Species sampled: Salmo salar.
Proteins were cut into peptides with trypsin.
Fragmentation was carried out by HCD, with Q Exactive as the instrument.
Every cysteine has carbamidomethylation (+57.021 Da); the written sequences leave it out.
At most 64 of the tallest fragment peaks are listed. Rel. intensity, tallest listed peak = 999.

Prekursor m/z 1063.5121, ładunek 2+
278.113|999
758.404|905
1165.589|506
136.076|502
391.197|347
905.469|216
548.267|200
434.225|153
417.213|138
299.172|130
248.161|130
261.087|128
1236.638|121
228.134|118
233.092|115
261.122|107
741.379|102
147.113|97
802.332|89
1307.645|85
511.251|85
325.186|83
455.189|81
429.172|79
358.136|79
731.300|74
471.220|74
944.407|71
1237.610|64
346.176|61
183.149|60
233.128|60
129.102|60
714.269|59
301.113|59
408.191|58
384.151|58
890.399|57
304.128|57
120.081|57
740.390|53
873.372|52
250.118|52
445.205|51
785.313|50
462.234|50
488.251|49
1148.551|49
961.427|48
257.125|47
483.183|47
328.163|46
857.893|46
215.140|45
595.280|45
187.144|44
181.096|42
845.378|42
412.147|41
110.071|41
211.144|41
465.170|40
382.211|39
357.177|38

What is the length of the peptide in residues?
A total of 20 residues.

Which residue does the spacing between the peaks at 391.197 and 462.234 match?
Difference 71.037, in line with alanine (A) (residue mass 71.037).

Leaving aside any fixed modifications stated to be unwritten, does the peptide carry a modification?
No, nothing to report.

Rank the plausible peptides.
YNLAGDNAAAPYFPLNGETK (confident, 99%)

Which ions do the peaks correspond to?
120.08 [immonium F] | 129.10 [y1-H2O] | 136.08 [immonium Y] | 147.11 [y1] | 183.15 [int. PL-CO] | 211.14 [int. PL] | 228.13 [int. NL] | 233.13 [int. PY-CO] | 248.16 [y2] | 250.12 [a2] | 257.13 [int. NAA] | 261.09 [b2-NH3] | 261.12 [int. PY] | 278.11 [b2] | 299.17 [int. NLA] | 301.11 [int. DNA] | 325.19 [int. PLN] | 328.16 [int. NAAA] | 357.18 [int. LAGD] | 358.14 [int. AGDN] | 382.21 [int. PLNG] | 391.20 [b3] | 408.19 [int. PYF] | 434.23 [y4] | 445.21 [b4-NH3] | 462.23 [b4] | 511.25 [int. PLNGE] | 548.27 [y5] | 731.30 [b7-NH3] | 740.39 [y7-H2O] | 741.38 [y7-NH3] | 758.40 [y7] | 802.33 [b8-NH3] | 873.37 [b9-NH3] | 890.40 [b9] | 905.47 [y8] | 944.41 [b10-NH3] | 1148.55 [y10-NH3] | 1165.59 [y10]

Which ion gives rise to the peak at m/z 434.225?
You are looking at y4 at m/z 434.225, which corresponds to the last 4 residues (GETK), charge 1+.

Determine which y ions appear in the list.
y1, y2, y4, y5, y7, y8 and y10.